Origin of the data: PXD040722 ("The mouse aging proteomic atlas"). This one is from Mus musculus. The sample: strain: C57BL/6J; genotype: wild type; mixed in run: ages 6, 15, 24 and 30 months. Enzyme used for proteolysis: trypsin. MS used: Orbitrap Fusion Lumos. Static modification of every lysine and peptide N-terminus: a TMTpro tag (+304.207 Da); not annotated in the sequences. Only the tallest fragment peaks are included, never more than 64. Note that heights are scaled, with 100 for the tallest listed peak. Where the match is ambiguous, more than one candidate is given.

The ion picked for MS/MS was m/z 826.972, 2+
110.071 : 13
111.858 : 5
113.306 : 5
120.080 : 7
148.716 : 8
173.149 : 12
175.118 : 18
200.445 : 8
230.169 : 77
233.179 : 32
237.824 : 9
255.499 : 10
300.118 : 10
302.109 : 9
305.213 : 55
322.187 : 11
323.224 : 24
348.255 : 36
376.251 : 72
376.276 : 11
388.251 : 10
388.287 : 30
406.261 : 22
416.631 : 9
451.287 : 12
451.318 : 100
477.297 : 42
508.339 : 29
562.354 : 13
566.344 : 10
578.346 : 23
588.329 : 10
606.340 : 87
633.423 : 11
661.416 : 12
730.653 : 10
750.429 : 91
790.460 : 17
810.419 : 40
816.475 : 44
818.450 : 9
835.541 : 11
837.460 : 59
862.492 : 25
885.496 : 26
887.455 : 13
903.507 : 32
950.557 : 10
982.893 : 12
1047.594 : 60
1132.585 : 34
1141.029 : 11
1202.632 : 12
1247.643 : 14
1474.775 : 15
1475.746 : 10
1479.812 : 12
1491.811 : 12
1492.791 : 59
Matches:
1. ATEPLSPSDK	99%
PTMs: only the fixed ones; Monoisotopic mass: 1651.9278 Da; Explained intensity: 51%; Backbone bonds with an ion: 7 of 9; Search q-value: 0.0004; Protein: ATP-dependent RNA helicase SUPV3L1, mitochondrial (Supv3l1, Q80YD1); Protein positions: 720-729; Protein's organism: Mus musculus; Precursor neutral mass: 1651.929 Da
Ion assignments:
* 300.12 = PSD internal
* 305.21 = whole tag
* 348.26 = a1
* 376.25 = b1
* 451.32 = y1
* 477.30 = b2
* 566.34 = y2
* 578.35 = a3
* 588.33 = b3-H2O
* 606.34 = b3
* 750.43 = y4
* 816.48 = b5
* 818.45 = prec-NH3++
* 837.46 = y5
* 885.50 = b6-H2O
* 903.51 = b6
* 1047.59 = y7